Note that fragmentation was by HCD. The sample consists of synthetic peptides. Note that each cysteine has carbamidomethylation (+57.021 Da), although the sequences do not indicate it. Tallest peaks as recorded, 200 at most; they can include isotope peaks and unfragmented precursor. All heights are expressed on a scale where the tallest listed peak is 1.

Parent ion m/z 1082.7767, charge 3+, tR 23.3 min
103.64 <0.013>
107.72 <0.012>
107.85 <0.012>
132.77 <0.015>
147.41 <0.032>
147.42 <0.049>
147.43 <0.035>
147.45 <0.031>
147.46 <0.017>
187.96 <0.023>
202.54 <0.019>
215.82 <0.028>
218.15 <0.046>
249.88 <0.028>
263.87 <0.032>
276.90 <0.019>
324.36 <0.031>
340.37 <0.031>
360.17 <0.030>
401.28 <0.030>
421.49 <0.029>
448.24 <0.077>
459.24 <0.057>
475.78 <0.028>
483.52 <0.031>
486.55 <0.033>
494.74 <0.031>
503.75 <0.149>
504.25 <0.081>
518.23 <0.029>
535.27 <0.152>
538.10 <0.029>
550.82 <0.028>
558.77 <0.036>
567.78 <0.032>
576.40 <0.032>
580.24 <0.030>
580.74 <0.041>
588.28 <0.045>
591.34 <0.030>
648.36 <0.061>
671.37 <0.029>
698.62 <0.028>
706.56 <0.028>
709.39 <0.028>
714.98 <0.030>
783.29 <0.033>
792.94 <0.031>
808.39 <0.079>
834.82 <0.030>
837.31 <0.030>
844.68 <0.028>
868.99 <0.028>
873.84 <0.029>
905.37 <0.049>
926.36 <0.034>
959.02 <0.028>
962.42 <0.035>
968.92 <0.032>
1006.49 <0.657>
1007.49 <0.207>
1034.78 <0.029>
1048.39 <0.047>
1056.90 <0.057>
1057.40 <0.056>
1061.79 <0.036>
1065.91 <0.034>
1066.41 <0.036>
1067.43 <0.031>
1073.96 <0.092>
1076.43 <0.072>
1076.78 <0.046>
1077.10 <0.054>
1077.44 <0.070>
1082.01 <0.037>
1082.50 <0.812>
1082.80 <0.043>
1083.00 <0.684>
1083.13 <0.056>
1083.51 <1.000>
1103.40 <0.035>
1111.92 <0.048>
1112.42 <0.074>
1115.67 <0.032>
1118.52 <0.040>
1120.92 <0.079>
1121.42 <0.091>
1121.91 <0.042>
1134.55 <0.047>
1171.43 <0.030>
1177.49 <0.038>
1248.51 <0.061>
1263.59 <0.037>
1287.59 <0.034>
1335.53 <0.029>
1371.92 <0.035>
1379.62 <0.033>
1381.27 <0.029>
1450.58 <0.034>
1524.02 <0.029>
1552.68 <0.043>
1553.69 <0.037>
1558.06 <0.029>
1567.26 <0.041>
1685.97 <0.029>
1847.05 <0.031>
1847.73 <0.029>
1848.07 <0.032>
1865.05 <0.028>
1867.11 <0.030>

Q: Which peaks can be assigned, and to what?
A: 218.15 y2 +AK | 448.24 y4 +TE | 535.27 y5 +S | 648.36 y6 +L | 808.39 y7 +C | 1006.49 y9 +PT | 503.75 y9(2+) | 1134.55 y10 +Q | 567.78 y10(2+) | 1263.59 y11 +E | 1552.68 y14 +SSD | 360.17 b3 +CKA | 459.24 b4 +V | 588.28 b5 +E | 905.37 b8 +DSD | 1076.43 b10 +GN | 1248.51 b12 +TA | 1450.58 b14 +SD | 1056.90 b20(2+) | 1120.92 b21(2+) +Q | 494.74 y9-H2O(2+) | 558.77 y10-H2O(2+) | 580.24 b11-H2O(2+) | 1048.39 b20-NH3(2+) | 1111.92 b21-H2O(2+) | 504.25 y9(2+) iso1 | 580.74 b11-H2O(2+) iso1 | 1007.49 y9 iso1 | 1057.40 b20(2+) iso1 | 1077.44 b10 iso1 | 1112.42 b21-H2O(2+) iso1 | 1121.42 b21(2+) iso1 | 1553.69 y14 iso1

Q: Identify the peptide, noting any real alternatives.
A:
1) CKAVEDSDGNTASDDESSDEQPTCLSTEAK - 99%

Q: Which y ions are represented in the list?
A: y2, y4, y5, y6, y7, y9, y10, y11 and y14.

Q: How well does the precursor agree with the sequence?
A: Theory gives m/z 1082.7771; the error is then -0.4 ppm.